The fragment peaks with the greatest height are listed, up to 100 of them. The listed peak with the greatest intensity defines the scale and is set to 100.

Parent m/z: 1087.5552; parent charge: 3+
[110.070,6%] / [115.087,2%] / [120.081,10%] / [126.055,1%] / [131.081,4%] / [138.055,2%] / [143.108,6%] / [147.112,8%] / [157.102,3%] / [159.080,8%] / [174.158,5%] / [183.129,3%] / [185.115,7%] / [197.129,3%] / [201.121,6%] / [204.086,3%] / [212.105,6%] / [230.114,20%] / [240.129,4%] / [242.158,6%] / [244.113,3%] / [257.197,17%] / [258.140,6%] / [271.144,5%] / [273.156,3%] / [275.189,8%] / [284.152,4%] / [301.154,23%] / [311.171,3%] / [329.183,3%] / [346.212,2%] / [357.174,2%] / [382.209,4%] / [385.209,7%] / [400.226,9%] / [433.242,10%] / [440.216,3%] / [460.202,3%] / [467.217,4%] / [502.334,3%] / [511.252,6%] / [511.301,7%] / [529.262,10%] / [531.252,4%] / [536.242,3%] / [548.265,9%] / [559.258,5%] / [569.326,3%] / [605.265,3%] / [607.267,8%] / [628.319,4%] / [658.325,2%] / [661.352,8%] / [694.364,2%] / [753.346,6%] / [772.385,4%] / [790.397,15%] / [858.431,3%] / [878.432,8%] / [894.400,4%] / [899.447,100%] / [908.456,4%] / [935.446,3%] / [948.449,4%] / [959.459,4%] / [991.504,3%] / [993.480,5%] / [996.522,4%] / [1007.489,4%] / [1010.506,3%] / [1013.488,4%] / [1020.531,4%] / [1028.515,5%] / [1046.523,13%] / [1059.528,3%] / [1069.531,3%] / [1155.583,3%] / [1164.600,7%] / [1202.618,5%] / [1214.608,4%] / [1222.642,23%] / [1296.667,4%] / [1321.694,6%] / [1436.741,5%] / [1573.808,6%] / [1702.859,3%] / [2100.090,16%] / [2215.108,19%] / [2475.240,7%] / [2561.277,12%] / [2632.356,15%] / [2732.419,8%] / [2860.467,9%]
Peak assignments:
m/z 147.112: y1 +K
m/z 502.334: y4 +NLK
m/z 1222.642: y10
m/z 1321.694: y11 +V
m/z 661.352: y11^2
m/z 1436.741: y12 +D
m/z 1573.808: y13 +H
m/z 1702.859: y14 +E
m/z 908.456: y15^2 +I
m/z 2100.090: y18 +GNI
m/z 2215.108: y19 +N[+0.9840]
m/z 1164.600: y20^2 +L
m/z 2475.240: y21 +F
m/z 2732.419: y24 +VAS
m/z 230.114: b3 +SAA
m/z 301.154: b4 +A
m/z 400.226: b5 +V
m/z 529.262: b6 +E
m/z 628.319: b7 +V
m/z 257.197: y2-H2O
m/z 899.447: y15-H2O^2
m/z 1155.583: y20-H2O^2
m/z 212.105: b3-H2O
m/z 382.209: b5-H2O
m/z 511.252: b6-H2O
m/z 1059.528: b21-H2O^2
m/z 131.081: a2
m/z 273.156: a4
m/z 197.129: internal VP
m/z 110.070: immonium H
m/z 120.081: immonium F
Best hit: SAAAVEVASFLN[+0.9840]GNIIEHDVPEEFFANLKK - probable, 90%; or SAAAVEVASFLNGN[+0.9840]IIEHDVPEEFFANLKK - unlikely, 5%
The fragments leave the site open.
PTMs: deamidation on N12
Precursor mass error: +1.1 ppm
Share of listed intensity explained: 53%
Bonds covered: 17 of 29
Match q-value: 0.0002
Residues whose order the peaks leave open: S1-A3, A8-S9, G13-I15, P21-A26, N27-K29

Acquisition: The peptides come from proteins digested with trypsin.